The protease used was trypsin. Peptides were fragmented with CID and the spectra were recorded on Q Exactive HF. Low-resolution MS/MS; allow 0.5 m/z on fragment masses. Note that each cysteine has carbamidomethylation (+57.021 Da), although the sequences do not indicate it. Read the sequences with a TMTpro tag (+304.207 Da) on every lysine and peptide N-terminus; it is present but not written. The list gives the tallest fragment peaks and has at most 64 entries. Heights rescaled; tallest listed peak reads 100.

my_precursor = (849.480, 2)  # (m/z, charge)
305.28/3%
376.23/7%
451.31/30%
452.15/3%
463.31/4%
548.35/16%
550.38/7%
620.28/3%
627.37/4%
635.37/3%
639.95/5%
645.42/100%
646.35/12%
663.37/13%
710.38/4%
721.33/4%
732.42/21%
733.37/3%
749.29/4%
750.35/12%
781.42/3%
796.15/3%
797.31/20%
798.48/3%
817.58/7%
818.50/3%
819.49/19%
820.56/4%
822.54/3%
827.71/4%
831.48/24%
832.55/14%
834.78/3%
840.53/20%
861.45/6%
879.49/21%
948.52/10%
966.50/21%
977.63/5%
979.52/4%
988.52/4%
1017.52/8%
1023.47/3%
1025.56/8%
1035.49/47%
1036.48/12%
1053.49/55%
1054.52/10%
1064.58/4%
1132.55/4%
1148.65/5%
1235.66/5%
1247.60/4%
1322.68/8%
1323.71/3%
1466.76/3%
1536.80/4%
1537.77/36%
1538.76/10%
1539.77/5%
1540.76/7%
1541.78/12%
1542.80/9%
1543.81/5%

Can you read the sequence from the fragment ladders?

Precursor m/z 849.480 at 2+ works out to 1696.945 Da neutral mass.

The y-ion series, read from the C-terminus, with a start of 19.018 (water plus a proton):
y1 451.31: +432.29 = K(+304.21)
y2 548.35: +97.04 = P
y3 645.42: +97.07 = P
y4 732.42: +87.00 = S
y5 819.49: +87.07 = S
y6 948.52: +129.03 = E
y7 1035.49: +86.97 = S
y8 1148.65: +113.16 = L/I
y9 1235.66: +87.01 = S
y10 1322.68: +87.02 = S
Gap from the last y ion to MH+: 375.27 = A with the terminal +304.21

b ions read from the N-terminal end; the starting point is a proton (1.007):
b1 376.23: +375.22 = A with the terminal +304.21
b2 463.31: +87.08 = S
b3 550.38: +87.07 = S
b4 663.37: +112.99 = L/I
b5 750.35: +86.98 = S
b6 879.49: +129.14 = E
b7 966.50: +87.01 = S
b8 1053.49: +86.99 = S
b10 1247.60: +194.11 = perhaps G + H, or P + P (order unknown)
What remains between the final b ion and the whole peptide (MH+, less water)? 432.34 = K(+304.21)

ASSLSESSPPK is the matched peptide, and its calculated mass is 1696.949 Da. The steps do not tell L from I, so the letters chosen there are not shown by the ladders.

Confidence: 0.99
Matched peaks:
- 451.31: y1
- 548.35: y2
- 645.42: y3
- 732.42: y4
- 819.49: y5
- 948.52: y6
- 1035.49: y7
- 1148.65: y8
- 1235.66: y9
- 1322.68: y10
- 376.23: b1
- 463.31: b2
- 550.38: b3
- 663.37: b4
- 750.35: b5
- 879.49: b6
- 966.50: b7
- 1053.49: b8
- 1247.60: b10
- 627.37: y3-H2O
- 1017.52: y7-H2O
- 861.45: b6-H2O
- 1132.55: b9-H2O
- 635.37: a4
- 1025.56: a8
- 840.53: precursor-H2O 2+
- 452.15: y1 isotope
- 646.35: y3 isotope
- 733.37: y4 isotope
- 820.56: y5 isotope
- 1036.48: y7 isotope
- 1054.52: b8 isotope
- 1323.71: y10 isotope